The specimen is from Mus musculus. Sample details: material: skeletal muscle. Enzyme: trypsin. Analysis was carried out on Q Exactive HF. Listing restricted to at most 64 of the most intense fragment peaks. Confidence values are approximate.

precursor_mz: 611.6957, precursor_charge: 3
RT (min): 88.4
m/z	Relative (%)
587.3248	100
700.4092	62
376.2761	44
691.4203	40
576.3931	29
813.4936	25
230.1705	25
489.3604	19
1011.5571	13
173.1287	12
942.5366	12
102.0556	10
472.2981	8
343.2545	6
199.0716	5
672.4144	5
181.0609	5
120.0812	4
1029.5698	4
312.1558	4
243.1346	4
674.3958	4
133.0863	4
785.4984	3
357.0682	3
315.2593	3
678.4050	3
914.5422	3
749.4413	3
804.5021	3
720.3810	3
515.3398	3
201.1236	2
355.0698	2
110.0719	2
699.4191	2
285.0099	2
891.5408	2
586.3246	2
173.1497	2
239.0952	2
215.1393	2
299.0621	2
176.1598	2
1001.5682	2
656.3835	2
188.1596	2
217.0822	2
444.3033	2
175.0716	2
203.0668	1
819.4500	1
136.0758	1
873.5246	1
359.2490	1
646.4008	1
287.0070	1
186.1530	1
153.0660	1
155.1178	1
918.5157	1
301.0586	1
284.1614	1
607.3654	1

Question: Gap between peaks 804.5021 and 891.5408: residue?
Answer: The interval measures 87.0387 and matches serine (S), residue mass 87.0320.

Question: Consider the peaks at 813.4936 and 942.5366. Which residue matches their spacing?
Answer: The distance between the peaks is 129.0430, which fits the residue mass of glutamate (E), 129.0426.

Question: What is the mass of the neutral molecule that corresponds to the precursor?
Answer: Evaluating 3 × (m/z − 1.00728) gives 1832.065 Da.

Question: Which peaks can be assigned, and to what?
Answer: 102.0556 Imm-E, 173.1287 internal-SI-CO, 175.0716 internal-N(+0.98)S-CO, 199.0716 internal-ES-H2O, 201.1236 internal-SI, 203.0668 internal-N(+0.98)S, 215.1393 internal-LE-CO, 217.0822 internal-ES, 230.1705 whole tag, 243.1346 internal-LE, 315.2593 a(1), 343.2545 b(1), 359.2490 y(1)-NH3, 376.2761 y(1), 444.3033 a(2), 472.2981 b(2), 489.3604 y(2), 576.3931 y(3), 587.3248 b(3), 672.4144 a(4), 674.3958 y(4)-NH3, 691.4203 y(4), 700.4092 b(4), 785.4984 a(5), 804.5021 y(5), 813.4936 b(5), 873.5246 y(6)-H2O, 891.5408 y(6), 914.5422 a(6), 942.5366 b(6), 1001.5682 a(7), 1011.5571 b(7)-H2O, 1029.5698 b(7)

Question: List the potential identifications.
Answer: (+229.16)-LEDILESIN(+0.98)SIK(+229.16) [99%]

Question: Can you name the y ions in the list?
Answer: y1, y2, y3, y4, y5 and y6.

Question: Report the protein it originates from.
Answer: Transmembrane emp24 domain-containing protein 5 (Tmed5, Q9CXE7), residues 153 to 164.

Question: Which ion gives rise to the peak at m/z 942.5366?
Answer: That's b(6) at m/z 942.5366, in other words the first 6 residues (LEDILE), charge 1+.

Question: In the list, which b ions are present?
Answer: b1, b2, b3, b4, b5, b6 and b7.